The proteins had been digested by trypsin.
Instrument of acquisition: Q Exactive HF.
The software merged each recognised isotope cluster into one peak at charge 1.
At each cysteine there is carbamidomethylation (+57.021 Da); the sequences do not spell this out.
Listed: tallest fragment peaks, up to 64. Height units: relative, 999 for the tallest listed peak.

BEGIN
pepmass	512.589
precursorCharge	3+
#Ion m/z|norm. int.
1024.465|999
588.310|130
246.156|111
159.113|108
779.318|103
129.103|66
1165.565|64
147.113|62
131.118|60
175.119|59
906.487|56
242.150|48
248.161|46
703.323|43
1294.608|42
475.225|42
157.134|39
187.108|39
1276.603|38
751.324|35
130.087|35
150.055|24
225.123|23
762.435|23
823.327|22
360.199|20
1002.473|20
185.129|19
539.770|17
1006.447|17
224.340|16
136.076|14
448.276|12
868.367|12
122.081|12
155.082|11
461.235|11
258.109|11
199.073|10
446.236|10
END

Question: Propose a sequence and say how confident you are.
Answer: LQESGDGSGKESITK 0.99

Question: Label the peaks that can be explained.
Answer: 129.103 y1-H2O, 130.087 y1-NH3, 147.113 y1, 225.123 b2-NH3, 242.150 b2, 248.161 y2, 448.276 y4, 539.770 y11^2, 703.323 y14-NH3^2, 762.435 y7, 906.487 y9, 1165.565 y12, 1276.603 y13-H2O, 1294.608 y13

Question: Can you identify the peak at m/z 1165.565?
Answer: The peak at m/z 1165.565 belongs to y12, i.e. the last 12 residues (SGDGSGKESITK), charge 1+.

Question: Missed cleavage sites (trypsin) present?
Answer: 1, after K10.